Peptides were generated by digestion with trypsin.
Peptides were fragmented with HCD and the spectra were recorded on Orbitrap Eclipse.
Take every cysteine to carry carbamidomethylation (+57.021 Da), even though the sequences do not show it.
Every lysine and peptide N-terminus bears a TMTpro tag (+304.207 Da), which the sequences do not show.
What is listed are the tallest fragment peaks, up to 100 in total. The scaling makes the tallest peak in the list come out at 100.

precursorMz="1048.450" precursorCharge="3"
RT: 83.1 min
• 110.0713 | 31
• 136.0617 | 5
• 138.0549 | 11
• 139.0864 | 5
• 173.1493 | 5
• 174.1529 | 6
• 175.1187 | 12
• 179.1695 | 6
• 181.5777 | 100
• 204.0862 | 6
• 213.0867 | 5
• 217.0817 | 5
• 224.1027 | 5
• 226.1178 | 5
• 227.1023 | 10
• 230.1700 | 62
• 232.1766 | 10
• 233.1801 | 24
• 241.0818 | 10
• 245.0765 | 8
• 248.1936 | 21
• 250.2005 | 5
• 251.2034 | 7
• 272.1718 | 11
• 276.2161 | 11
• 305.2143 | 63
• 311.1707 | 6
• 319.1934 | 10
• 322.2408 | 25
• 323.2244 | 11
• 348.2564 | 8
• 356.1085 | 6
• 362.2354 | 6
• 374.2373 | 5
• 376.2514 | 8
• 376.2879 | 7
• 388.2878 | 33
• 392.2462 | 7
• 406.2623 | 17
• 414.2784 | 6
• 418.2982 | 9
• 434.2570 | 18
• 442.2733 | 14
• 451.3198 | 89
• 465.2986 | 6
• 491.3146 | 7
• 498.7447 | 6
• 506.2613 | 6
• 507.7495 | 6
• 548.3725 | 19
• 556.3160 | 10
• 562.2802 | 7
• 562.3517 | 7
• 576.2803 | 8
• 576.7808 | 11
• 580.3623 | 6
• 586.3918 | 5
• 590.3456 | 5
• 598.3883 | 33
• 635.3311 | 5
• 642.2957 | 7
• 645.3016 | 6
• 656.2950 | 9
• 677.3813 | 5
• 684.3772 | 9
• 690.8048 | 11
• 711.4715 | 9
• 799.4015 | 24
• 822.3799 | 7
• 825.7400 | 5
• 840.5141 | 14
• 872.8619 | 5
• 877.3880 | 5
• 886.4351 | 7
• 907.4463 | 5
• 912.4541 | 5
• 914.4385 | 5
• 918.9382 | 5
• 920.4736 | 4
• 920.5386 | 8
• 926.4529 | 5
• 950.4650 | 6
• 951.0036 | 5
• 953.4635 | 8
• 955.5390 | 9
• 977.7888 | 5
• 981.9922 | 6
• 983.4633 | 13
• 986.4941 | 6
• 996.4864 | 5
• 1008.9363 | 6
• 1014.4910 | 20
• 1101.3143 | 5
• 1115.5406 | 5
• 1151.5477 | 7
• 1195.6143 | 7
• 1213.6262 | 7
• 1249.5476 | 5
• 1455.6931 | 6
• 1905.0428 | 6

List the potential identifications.
- HNQDSQHCS(+79.97)LS(+79.97)GDEEDELFK (prob. 99%)

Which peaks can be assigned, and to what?
110.0713: immonium H; 305.2143: whole tag; 414.2784: a1; 442.2733: b1; 451.3198: y1; 498.7447: b6-H2O^2+; 507.7495: b6^2+; 556.3160: b2; 576.2803: b7^2+; 576.7808: b7^2+ 13C; 598.3883: y2; 656.2950: b8^2+; 684.3772: b3; 690.8048: b9-H3PO4^2+; 711.4715: y3; 799.4015: b4; 840.5141: y4; 886.4351: b5; 955.5390: y5; 986.4941: a6; 996.4864: b6-H2O; 1014.4910: b6; 1151.5477: b7; 1195.6143: y7-H2O; 1213.6262: y7

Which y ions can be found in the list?
y1, y2, y3, y4, y5 and y7.

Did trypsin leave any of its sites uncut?
No, none.

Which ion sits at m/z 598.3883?
Peak m/z 598.3883 -> y2: the last 2 residues (FK), charge 1+.

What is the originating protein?
FK506-binding protein 15 (Fkbp15, Q6P9Q6), residues 1149 to 1168.